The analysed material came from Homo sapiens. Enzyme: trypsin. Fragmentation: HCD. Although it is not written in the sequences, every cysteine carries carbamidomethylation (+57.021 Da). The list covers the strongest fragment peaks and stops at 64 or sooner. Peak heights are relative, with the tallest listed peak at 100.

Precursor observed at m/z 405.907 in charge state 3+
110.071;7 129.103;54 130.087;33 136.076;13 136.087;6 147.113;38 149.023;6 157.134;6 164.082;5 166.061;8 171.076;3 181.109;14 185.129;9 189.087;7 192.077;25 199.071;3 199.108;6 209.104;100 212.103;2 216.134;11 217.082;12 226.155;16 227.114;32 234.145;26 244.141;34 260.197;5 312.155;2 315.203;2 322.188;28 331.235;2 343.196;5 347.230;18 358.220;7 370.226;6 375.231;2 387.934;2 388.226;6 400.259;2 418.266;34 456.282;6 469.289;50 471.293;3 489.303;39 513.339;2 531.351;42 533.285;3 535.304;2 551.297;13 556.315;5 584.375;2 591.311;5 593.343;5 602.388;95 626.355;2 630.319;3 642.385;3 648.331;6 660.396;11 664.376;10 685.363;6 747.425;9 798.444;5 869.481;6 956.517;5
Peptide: SRPKSELALSK
Confidence in the match: 99%
Other contenders: none found
Modifications: none
Formula: C52H94N16O17
Calculated mass: 1214.6983 Da
Bond coverage: 8 of 10
Order not shown by the fragments: S1-R2, P3-K4
Assigned peaks: 147.113: y1 +K | 234.145: y2 +S | 347.230: y3 +L | 418.266: y4 +A | 531.351: y5 +L | 660.396: y6 +E | 747.425: y7 +S | 244.141: b2 +SR | 469.289: b4 +PK | 556.315: b5 +S | 685.363: b6 +E | 798.444: b7 +L | 869.481: b8 +A | 535.304: b10^2 +LS | 129.103: y1-18 | 130.087: y1-17 | 216.134: y2-18 | 400.259: y4-18 | 513.339: y5-18 | 642.385: y6-18 | 322.188: y6-17^2 | 227.114: b2-17 | 157.134: internal-LA-28 | 185.129: internal-LA | 189.087: internal-SE-28 | 199.071: internal-SE-18 | 217.082: internal-SE | 226.155: internal-PK | 626.355: internal-PKSELA